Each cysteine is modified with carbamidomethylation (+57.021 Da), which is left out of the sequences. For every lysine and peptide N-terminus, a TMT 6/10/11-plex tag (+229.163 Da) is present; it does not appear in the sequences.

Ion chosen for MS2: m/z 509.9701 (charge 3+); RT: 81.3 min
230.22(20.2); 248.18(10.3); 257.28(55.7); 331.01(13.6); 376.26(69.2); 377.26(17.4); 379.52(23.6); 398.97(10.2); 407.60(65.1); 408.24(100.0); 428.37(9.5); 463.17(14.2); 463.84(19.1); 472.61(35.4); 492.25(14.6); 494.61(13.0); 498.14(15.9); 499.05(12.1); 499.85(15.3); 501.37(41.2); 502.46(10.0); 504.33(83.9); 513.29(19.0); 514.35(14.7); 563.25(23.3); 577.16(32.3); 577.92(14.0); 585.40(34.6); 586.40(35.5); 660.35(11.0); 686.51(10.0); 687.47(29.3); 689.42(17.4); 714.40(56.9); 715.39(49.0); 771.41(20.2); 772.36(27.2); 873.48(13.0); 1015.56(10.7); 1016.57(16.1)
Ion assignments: 376.26: y1 +K, 513.29: y2 +H, 257.28: y2++, 660.35: y3 +F, 379.52: y4++ +P, 408.24: y5++ +G, 472.61: y6++ +E, 585.40: b3 +ILE, 714.40: b4 +E, 771.41: b5 +G, 1015.56: b7 +PF, 577.16: b8++ +H, 428.37: a2, 504.33: precursor-H2O+++, 377.26: y1 isotope
Peptide call: ILEEGPFHK (99%)
Calculated monoisotopic mass: 1526.8863 Da
Matched intensity: 53%
Cleavages seen: 6 of 8
Protein: Schlafen family member 11 (SLFN11, Q7Z7L1)
Protein's organism: Homo sapiens
Precursor neutral mass: 1526.888 Da

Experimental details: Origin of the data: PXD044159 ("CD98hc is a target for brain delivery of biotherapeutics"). The sample under study is from Homo sapiens. Digest: trypsin. Fragmentation by CID; spectra measured on Orbitrap Fusion. MS2 resolution: low (0.5 m/z tolerance).